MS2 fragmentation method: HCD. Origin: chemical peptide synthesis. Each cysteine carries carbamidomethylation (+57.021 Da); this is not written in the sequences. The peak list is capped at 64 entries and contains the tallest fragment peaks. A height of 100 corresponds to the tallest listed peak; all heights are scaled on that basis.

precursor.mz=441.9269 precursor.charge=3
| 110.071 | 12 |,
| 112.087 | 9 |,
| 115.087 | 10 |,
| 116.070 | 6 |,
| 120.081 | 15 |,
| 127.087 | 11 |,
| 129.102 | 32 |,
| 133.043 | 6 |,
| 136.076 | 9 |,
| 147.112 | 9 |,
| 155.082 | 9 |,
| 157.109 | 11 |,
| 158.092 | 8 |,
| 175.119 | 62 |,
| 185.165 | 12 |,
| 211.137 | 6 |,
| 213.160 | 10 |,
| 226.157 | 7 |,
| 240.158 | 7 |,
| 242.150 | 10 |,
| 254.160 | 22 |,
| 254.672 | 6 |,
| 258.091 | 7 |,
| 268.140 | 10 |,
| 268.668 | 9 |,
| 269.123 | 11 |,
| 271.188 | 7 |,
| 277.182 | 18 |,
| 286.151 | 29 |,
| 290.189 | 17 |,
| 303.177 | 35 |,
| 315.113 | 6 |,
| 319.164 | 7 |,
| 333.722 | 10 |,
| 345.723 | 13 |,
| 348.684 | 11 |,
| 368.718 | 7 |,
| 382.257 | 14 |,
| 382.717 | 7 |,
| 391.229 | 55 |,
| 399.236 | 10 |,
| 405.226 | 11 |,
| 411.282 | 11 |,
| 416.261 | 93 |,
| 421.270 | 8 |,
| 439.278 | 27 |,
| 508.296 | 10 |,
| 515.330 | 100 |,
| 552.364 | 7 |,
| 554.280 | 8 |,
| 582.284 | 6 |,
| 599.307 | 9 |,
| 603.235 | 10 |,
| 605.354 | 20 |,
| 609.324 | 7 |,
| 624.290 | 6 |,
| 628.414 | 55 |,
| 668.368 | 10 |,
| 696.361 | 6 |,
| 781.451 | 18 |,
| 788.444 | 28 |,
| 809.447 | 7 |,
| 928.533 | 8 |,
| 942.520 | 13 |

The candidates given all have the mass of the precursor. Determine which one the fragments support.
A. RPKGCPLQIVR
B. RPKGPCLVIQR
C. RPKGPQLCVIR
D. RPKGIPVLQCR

Answer: B, RPKGPCLVIQR. b and y ions matched to peaks: 12 for A, 15 for B, 7 for C and 6 for D.

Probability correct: 0.99
Peak identities:
515.33: y4
416.26: y3
175.12: y1
628.41: y5
303.18: y2
286.15: y2-NH3
788.44: y6
439.28: b4
254.16: b2
781.45: a7
382.26: b3
942.52: y8
185.17: int(LV-CO)
127.09: int(GP-CO)
348.68: b6^2
157.11: y1-H2O
411.28: a4
405.23: b7^2
668.37: a6
213.16: int(LV)
399.24: y3-NH3
242.15: int(IQ)
268.67: b5^2
112.09: imm. R-NH3
155.08: int(GP)
158.09: y1-NH3
421.27: b4-H2O
809.45: b7
258.09: int(PC)
226.16: int(PK)
696.36: b6
315.11: int(GPC)
211.14: b4-H2O^2
133.04: imm. C(cam)